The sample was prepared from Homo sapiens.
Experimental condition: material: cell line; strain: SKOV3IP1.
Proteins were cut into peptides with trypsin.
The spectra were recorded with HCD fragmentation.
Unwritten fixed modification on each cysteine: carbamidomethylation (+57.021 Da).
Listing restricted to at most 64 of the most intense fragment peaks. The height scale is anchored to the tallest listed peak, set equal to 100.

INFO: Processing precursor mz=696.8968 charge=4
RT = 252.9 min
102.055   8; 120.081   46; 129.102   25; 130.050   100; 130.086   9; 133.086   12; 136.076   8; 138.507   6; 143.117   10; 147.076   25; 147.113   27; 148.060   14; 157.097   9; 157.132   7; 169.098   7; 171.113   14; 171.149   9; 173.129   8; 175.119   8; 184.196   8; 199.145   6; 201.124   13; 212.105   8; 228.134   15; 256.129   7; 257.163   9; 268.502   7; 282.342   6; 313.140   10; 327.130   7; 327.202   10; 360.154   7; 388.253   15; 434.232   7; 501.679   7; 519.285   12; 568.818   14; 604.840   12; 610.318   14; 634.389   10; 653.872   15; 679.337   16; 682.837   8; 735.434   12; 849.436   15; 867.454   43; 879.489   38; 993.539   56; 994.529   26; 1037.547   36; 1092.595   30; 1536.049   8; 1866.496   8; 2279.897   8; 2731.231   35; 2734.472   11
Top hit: SPSPAAVSLGLGVAVVSSLVNGSTFVLQK (high, 85%)
Mods: none
Molecular formula: C125H210N32O39
Calculated monoisotopic mass: 2783.5433 Da
Precursor error: +5.3 ppm
Share of listed intensity explained: 54%
Protein: Magnesium transporter NIPA1 (NIPA1, Q7RTP0)
Location: 22-50
Stretches of unproven order: S1-V7, S8-G10, L11-G12, V13-L19, G22-S23, F25-V26, L27-Q28
Assignments:
120.081,imm(F)
129.102,y1-18
130.086,y1-17
143.117,int(AV-28)
147.113,y1
157.097,a2
169.098,int(PA)
171.113,int(AV)
171.149,int(VV-28)
173.129,int(SL-28)
199.145,int(VV)
201.124,int(SL)
228.134,int(GLG)
256.129,int(SPA)
327.202,int(LVN)
388.253,y3
610.318,b7
634.389,y5
679.337,b8-18
735.434,y6
849.436,b10-18
867.454,b10
879.489,y8
993.539,y9
1037.547,b12
1092.595,y10